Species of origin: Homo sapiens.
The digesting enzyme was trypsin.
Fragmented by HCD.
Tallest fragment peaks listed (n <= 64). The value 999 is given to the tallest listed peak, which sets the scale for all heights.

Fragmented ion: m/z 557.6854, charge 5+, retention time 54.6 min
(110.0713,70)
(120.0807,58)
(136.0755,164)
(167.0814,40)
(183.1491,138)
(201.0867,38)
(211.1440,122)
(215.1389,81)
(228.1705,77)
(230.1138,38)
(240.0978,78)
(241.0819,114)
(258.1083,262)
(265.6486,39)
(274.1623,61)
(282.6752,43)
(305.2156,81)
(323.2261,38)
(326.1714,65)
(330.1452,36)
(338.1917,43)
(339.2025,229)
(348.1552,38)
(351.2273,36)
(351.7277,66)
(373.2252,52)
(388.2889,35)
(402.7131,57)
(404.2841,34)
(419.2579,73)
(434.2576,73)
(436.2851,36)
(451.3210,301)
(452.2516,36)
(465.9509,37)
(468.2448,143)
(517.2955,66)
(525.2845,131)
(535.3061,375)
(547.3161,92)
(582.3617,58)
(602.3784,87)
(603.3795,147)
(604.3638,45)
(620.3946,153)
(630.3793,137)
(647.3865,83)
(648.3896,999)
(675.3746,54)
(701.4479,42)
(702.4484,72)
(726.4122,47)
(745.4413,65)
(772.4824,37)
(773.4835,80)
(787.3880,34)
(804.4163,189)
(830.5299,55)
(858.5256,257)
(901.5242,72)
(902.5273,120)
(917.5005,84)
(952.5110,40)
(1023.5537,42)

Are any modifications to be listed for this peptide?
Affirmative: a TMTpro tag on the N-terminus and a TMTpro tag on K19.

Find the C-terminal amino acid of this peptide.
Residue: lysine (K).

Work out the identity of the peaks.
immonium Y: 136.0755
intact tag: 305.2156
int(PSY-H2O): 330.1452
int(PSY): 348.1552
b1: 419.2579
y1: 451.3210
y6-NH3^2: 468.2448
y7^2: 525.2845
b2: 547.3161
y2: 582.3617
b3: 675.3746
y4: 726.4122
b4-NH3: 787.3880
b4: 804.4163
b5: 917.5005
y6: 952.5110

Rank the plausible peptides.
[TMTpro]-NQQEIPSYLNDEPPEGSMK[TMTpro] (confidence 0.99)